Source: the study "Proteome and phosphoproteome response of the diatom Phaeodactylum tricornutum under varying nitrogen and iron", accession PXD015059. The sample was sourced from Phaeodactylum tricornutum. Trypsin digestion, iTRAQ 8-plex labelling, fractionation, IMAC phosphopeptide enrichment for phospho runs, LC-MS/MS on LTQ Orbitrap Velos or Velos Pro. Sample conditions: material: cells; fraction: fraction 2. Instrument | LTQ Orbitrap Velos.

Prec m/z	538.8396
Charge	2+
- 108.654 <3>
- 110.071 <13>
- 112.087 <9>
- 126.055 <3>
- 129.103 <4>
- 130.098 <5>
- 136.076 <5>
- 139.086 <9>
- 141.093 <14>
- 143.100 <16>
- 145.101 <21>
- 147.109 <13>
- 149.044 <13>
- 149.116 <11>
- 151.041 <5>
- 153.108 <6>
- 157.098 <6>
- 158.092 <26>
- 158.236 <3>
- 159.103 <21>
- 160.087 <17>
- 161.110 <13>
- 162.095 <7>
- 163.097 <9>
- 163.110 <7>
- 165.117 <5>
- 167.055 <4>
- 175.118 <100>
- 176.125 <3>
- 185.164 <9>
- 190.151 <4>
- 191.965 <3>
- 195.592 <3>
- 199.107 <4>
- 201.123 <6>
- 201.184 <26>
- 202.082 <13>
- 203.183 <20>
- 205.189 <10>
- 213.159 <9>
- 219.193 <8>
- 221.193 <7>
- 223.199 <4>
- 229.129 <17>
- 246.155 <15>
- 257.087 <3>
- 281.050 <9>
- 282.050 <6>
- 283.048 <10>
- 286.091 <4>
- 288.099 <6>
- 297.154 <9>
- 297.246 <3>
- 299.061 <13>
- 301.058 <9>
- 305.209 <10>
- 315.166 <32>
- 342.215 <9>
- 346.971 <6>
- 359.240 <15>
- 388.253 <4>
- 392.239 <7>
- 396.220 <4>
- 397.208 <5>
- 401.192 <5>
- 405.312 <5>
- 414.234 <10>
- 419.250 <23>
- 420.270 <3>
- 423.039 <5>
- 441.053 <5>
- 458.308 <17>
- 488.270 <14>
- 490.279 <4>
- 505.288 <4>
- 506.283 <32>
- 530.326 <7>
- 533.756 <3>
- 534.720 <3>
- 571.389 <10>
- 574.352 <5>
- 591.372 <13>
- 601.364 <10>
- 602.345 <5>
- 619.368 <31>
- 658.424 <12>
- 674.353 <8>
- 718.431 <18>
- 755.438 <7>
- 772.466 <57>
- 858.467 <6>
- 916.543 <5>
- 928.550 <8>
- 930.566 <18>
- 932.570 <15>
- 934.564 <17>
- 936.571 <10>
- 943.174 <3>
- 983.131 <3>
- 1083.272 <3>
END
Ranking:
1. (itraq8)-NSIVIAR [0.99]
Modified residues: an iTRAQ 8-plex tag on the N-terminus; Matched intensity: 36%; Bond coverage: 6 of 6; Order not fixed by the main ion series: none
Assigned peaks: 112.087 immonium R-NH3, 158.092 y1-NH3+, 175.118 y1+, 176.125 y1+ isotope, 229.129 y2-NH3+, 246.155 y2+, 305.209 intact tag, 342.215 y3-NH3+, 359.240 y3+, 419.250 b1+, 458.308 y4+, 488.270 b2-H2O+, 506.283 b2+, 530.326 prec-NH3++, 571.389 y5+, 591.372 a3+, 601.364 b3-H2O+, 602.345 b3-NH3+, 619.368 b3+, 658.424 y6+, 718.431 b4+